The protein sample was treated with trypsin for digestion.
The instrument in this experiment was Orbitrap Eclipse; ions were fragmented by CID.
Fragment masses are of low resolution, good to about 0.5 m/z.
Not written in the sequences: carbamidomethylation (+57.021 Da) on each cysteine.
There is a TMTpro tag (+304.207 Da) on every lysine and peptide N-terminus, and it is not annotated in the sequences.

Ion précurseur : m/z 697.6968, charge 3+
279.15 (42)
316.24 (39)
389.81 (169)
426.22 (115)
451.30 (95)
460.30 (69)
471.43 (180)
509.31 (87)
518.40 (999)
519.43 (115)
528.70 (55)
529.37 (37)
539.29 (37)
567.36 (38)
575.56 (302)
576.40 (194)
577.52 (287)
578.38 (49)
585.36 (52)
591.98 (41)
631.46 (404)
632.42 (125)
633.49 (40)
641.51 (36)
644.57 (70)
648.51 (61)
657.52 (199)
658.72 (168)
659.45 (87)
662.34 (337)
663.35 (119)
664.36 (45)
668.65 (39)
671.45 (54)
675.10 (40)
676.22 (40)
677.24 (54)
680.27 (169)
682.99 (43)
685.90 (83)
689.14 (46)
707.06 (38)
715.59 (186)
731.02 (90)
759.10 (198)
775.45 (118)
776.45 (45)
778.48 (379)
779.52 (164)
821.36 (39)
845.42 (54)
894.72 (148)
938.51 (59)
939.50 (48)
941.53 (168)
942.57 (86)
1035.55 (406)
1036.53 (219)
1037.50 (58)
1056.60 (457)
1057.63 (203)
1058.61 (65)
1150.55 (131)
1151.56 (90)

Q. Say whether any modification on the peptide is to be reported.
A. No modification to report.

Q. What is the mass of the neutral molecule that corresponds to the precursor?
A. Subtract 1.00728 from the m/z and multiply the result by 3: 2090.069 Da.

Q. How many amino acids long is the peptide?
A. Residues: 15.

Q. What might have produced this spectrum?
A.
1. NVLFYDPYLSDGVER [99%]

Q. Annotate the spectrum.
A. 389.81 = b4++; 460.30 = y4; 471.43 = b5++; 509.31 = y9-H2O++; 518.40 = b2 or y9++; 575.56 = y10++ or y5; 577.52 = b7++; 631.46 = b3; 632.42 = b3 isotope; 657.52 = y11++; 662.34 = y6; 663.35 = y6 isotope; 715.59 = b9++; 731.02 = y12++; 759.10 = b10++; 775.45 = y7; 776.45 = y7 isotope; 778.48 = b4; 779.52 = b4 isotope; 894.72 = b13++; 938.51 = y8; 941.53 = b5; 942.57 = b5 isotope; 1035.55 = y9; 1036.53 = y9 isotope; 1056.60 = b6; 1057.63 = b6 isotope; 1150.55 = y10; 1151.56 = y10 isotope